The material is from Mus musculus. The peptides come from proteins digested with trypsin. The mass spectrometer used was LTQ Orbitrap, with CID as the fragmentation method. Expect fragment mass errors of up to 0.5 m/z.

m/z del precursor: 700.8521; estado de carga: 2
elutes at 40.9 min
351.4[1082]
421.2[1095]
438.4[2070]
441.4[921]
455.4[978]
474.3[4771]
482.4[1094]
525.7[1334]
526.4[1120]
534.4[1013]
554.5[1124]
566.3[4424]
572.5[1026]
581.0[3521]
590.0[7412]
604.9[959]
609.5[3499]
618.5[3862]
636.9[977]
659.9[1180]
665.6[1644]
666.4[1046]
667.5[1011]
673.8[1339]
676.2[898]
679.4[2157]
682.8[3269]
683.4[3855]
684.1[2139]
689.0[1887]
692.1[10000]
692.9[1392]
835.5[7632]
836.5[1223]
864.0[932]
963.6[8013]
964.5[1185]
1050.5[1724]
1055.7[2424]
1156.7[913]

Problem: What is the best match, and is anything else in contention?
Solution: SAQLQHAVQSQGF
How sure: 99%
Runners-up: -

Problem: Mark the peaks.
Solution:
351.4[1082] y3
421.2[1095] y4-17
438.4[2070] y4
441.4[921] ?
455.4[978] ?
474.3[4771] ?
482.4[1094] b9(2+)
525.7[1334] ?
526.4[1120] ?
534.4[1013] ?
554.5[1124] ?
566.3[4424] y5
572.5[1026] ?
581.0[3521] ?
590.0[7412] b11(2+)
604.9[959] ?
609.5[3499] ?
618.5[3862] b12(2+)
636.9[977] ?
659.9[1180] ?
665.6[1644] y6 or b6
666.4[1046] ?
667.5[1011] ?
673.8[1339] ?
676.2[898] ?
679.4[2157] ?
682.8[3269] ?
683.4[3855] ?
684.1[2139] ?
689.0[1887] ?
692.1[10000] precursor-18(2+)
692.9[1392] ?
835.5[7632] b8
836.5[1223] b8 iso1
864.0[932] ?
963.6[8013] b9
964.5[1185] b9 iso1
1050.5[1724] b10
1055.7[2424] ?
1156.7[913] ?

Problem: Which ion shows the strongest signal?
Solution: The peak at m/z 692.1 is the ion precursor-18(2+), which here means the whole peptide after loss of water.

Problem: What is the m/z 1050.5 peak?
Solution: That's b10 at m/z 1050.5, in other words the first 10 residues (SAQLQHAVQS), charge 1+.